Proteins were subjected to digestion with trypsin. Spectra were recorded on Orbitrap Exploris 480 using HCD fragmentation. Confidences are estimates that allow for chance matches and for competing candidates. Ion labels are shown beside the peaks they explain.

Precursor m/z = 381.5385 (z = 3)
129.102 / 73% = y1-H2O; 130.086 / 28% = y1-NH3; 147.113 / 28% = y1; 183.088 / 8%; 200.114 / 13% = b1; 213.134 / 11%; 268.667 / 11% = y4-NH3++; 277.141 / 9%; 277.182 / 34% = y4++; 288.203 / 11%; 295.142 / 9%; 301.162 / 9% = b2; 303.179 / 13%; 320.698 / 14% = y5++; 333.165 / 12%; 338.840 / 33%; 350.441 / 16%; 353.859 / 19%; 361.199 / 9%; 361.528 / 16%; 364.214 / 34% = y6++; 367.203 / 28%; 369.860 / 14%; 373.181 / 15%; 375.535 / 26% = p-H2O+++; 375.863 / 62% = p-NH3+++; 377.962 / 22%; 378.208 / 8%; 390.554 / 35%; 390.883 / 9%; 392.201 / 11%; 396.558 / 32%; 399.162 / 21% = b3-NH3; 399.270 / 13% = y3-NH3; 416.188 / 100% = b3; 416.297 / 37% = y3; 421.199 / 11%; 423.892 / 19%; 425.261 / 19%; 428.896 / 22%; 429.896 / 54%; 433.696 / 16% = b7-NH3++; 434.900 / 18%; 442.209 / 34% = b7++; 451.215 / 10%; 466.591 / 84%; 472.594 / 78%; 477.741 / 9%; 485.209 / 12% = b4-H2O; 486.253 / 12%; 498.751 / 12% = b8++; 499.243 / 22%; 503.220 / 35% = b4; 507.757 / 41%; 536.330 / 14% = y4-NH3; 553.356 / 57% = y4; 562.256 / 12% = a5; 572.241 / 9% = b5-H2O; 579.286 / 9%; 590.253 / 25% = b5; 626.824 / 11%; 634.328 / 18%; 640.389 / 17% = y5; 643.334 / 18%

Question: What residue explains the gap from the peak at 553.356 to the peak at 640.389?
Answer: Delta = 87.033; match: serine (S) (residue mass 87.032).

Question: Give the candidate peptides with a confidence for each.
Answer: [Carbamyl]-RTDSSHRLK
Confidence: 90%

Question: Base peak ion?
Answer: m/z 416.188: b3, the first 3 residues (RTD), charge 1+.

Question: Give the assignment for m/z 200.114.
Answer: The signal at m/z 200.114 corresponds to b1, namely the first residue (R), charge 1+.

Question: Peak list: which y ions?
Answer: y1, y3, y4, y5 and y6.

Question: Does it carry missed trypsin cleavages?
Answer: Yes, 2; the enzyme did not cut after R1 and R7.